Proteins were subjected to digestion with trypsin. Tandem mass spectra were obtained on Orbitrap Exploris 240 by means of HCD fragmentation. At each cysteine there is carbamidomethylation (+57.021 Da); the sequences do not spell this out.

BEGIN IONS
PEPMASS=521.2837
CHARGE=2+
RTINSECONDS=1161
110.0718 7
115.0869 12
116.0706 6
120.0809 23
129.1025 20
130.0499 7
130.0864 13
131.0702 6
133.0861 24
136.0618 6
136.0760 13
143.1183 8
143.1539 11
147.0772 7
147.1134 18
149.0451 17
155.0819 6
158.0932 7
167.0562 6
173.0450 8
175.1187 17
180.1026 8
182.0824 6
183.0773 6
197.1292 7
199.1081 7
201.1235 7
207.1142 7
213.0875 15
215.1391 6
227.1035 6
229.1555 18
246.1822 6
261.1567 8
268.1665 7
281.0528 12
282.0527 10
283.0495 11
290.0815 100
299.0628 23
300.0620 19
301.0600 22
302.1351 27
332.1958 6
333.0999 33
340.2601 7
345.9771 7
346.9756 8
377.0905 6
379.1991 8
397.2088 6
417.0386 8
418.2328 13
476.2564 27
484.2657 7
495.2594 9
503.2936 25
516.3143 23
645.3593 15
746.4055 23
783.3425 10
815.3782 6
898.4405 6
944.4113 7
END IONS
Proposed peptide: [-17.0265]-QAITEAQAVK
Confidence: firm, 99%
Formula: C45H76N12O16 | Calculated monoisotopic mass: 1040.5502 Da | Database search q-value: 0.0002 | Precursor neutral mass: 1040.553 Da
Fragment assignments: 147.1134 [y1], 246.1822 [y2], 516.3143 [y5], 645.3593 [y6], 746.4055 [y7], 183.0773 [b2], 397.2088 [b4], 129.1025 [y1-18], 130.0864 [y1-17], 229.1555 [y2-17], 379.1991 [b4-18], 155.0819 [a2], 268.1665 [a3]